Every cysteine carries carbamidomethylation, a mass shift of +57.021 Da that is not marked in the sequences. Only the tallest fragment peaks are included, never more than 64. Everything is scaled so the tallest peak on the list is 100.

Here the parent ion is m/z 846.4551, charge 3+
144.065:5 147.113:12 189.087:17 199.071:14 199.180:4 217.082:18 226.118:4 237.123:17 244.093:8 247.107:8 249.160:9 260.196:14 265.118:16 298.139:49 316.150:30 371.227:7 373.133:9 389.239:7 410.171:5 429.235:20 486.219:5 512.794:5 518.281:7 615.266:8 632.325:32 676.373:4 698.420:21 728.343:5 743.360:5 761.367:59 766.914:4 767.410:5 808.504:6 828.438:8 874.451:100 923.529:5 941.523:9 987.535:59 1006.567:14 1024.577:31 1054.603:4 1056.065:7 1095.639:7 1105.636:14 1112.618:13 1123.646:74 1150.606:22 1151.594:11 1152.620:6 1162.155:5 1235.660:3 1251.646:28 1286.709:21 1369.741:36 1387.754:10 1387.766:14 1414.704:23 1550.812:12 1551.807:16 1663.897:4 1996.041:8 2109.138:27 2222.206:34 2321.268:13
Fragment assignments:
m/z 147.11: y1
m/z 260.20: y2
m/z 389.24: y3
m/z 518.28: y4
m/z 632.33: y5
m/z 761.37: y6
m/z 874.45: y7
m/z 987.54: y8
m/z 1150.61: y9
m/z 1251.65: y10
m/z 1414.70: y11
m/z 1996.04: y16
m/z 2109.14: y17
m/z 2222.21: y18
m/z 2321.27: y19
m/z 217.08: b2
m/z 316.15: b3
m/z 429.24: b4
m/z 698.42: b6
m/z 923.53: b8
m/z 1024.58: b9
m/z 512.79: b9++
m/z 1123.65: b10
m/z 1286.71: b11
m/z 1387.75: b12
m/z 1550.81: b13
m/z 1663.90: b14
m/z 371.23: y3-H2O
m/z 743.36: y6-H2O
m/z 1152.62: y19-NH3++
m/z 199.07: b2-H2O
m/z 298.14: b3-H2O
m/z 1006.57: b9-H2O
m/z 1105.64: b10-H2O
m/z 1369.74: b12-H2O
m/z 766.91: b13-H2O++
m/z 189.09: a2
m/z 226.12: internal PQ
m/z 237.12: internal YT-CO
m/z 244.09: internal EN
m/z 247.11: internal YT-H2O
m/z 265.12: internal YT
m/z 373.13: internal ENE
m/z 486.22: internal LENE
m/z 767.41: b13-H2O++ M+1
m/z 1551.81: b13 M+1
Top candidate: DTVLIRPQTVYTYILENEELK (confidence 99%)
Modifications: none; Formula: C115H185N27O37; Error: +0.4 ppm; Explained intensity: 88%; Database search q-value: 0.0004; Source protein: Vitellogenin-1 (vit-1, P55155); Residues: 231-251; Taxon: Caenorhabditis elegans; Precursor neutral mass: 2536.343 Da

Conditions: Organism(s): Caenorhabditis elegans. Experimental condition: material: whole worm lysate, RNA bait pulldown; time: gravid adult; medium: NGM plates with E. coli HB101. Enzyme used for proteolysis: trypsin. The instrument used was Q Exactive. Charge deconvolution was applied to those fragments whose charge was readable.